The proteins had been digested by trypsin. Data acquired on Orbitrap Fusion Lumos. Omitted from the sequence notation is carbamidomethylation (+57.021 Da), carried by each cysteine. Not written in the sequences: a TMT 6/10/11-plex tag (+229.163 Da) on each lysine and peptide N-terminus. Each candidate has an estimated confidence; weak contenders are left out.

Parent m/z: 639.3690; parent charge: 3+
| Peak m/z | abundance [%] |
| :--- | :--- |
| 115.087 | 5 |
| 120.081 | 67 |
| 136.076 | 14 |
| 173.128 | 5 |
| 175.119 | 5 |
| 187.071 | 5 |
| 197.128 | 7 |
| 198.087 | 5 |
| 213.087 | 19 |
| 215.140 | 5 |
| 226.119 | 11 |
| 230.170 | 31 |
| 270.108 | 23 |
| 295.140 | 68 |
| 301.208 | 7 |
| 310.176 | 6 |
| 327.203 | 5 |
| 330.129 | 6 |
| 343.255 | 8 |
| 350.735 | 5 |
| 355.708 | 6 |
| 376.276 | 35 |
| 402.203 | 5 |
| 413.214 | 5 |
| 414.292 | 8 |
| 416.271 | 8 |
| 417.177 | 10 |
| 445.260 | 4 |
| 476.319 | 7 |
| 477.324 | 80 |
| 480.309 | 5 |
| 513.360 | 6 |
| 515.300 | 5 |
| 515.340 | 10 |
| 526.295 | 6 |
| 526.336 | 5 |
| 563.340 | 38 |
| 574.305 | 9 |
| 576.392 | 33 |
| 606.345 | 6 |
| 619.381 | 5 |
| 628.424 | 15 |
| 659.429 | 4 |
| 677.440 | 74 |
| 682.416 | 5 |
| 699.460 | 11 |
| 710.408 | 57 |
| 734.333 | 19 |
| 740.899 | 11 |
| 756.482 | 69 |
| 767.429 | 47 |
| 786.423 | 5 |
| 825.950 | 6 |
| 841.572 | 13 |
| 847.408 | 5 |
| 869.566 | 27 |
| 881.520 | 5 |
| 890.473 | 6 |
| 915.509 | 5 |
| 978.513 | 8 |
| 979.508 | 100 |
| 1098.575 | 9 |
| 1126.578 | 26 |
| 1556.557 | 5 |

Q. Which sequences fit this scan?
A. SVFFGPDFITVTK
Certainty: 0.99

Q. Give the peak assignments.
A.
mz,ion
376.276,y1 +K
477.324,y2 +T
576.392,y3 +V
677.440,y4 +T
416.271,b2 +SV
563.340,b3 +F
710.408,b4 +F
767.429,b5 +G
979.508,b7 +PD
1126.578,b8 +F
659.429,y4-H2O
682.416,a4
197.128,internal-IT-H2O
213.087,internal-PD
215.140,internal-IT
270.108,internal-GPD
417.177,internal-FGPD
120.081,imm. F
230.170,intact tag

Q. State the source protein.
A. NFU1 iron-sulfur cluster scaffold (NFU1, A0ABI7ZC78), residues 110 to 122.

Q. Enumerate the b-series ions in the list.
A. b2, b3, b4, b5, b7 and b8.

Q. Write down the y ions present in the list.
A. y1, y2, y3 and y4.